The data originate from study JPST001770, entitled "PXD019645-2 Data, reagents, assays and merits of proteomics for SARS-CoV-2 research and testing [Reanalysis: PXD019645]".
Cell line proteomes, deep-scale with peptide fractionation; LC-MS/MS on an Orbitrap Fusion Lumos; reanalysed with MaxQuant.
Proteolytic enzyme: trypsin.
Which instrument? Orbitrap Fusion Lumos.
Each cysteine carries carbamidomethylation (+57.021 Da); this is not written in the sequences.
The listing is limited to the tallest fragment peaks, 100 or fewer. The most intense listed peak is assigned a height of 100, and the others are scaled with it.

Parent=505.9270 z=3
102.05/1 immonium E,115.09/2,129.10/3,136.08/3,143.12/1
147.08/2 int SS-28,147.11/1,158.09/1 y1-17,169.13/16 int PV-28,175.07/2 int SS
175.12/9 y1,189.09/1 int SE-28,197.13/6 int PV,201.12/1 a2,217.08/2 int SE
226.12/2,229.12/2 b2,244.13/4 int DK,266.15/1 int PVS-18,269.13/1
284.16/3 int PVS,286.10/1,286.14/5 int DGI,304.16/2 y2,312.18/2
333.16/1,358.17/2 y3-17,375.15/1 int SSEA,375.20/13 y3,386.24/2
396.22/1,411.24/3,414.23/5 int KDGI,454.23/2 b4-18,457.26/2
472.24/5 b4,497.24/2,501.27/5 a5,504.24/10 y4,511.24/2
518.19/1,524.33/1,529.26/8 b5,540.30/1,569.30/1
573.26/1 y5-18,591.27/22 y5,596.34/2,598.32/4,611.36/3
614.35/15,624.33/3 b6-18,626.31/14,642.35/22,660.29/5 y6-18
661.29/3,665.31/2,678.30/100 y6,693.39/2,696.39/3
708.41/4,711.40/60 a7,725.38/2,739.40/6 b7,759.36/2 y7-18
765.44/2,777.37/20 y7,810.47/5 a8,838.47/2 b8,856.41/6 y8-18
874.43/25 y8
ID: LDKDGIPVSSEAER
P(correct): 99%
Mods: none
Theoretical neutral mass: 1514.7577 Da
Error: +1.0 ppm
Share of listed intensity explained: 76%
Bonds covered: 11 of 13
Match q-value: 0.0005
Order not shown by the fragments: L1-D2, K3-D4